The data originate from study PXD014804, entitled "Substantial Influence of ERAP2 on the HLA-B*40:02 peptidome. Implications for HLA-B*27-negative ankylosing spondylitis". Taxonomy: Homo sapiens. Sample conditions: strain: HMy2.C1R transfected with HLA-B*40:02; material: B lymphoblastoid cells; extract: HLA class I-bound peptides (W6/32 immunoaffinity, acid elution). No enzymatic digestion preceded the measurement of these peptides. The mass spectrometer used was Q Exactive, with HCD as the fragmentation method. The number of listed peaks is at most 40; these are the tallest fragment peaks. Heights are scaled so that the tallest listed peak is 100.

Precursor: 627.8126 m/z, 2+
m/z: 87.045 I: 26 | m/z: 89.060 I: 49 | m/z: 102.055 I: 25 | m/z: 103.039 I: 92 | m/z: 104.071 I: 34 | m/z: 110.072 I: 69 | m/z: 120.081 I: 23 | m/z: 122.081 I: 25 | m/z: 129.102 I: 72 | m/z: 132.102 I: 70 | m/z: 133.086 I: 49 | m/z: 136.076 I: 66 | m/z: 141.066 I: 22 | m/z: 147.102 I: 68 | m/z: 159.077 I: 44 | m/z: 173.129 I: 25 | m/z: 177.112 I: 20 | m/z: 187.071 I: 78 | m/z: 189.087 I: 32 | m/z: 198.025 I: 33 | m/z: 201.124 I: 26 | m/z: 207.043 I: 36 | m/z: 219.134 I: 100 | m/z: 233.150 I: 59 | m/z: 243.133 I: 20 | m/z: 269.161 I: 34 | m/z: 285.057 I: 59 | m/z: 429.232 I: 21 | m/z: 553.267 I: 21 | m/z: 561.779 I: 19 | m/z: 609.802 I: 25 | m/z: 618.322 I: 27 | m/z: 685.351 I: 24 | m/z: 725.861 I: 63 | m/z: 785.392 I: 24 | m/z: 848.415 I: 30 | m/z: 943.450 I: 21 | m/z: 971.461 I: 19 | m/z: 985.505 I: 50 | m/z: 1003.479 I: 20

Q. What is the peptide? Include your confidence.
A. GELKEQYSTSL
Est. probability: 99%

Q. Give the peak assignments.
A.
mz,ion
102.055,immonium E
132.102,y1
136.076,immonium Y
159.077,a2
187.071,b2
201.124,y2-H2O
219.134,y2
553.267,b10-H2O++
685.351,b6
848.415,b7

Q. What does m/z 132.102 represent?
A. m/z: 132.102 | Ion: y1 | Description: the last residue (L), charge 1+

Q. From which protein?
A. Microtubule-actin cross-linking factor 1, isoforms 1/2/3/4/5 (MACF1, Q9UPN3), residues 3857 to 3867.

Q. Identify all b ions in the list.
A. b2, b6 and b7.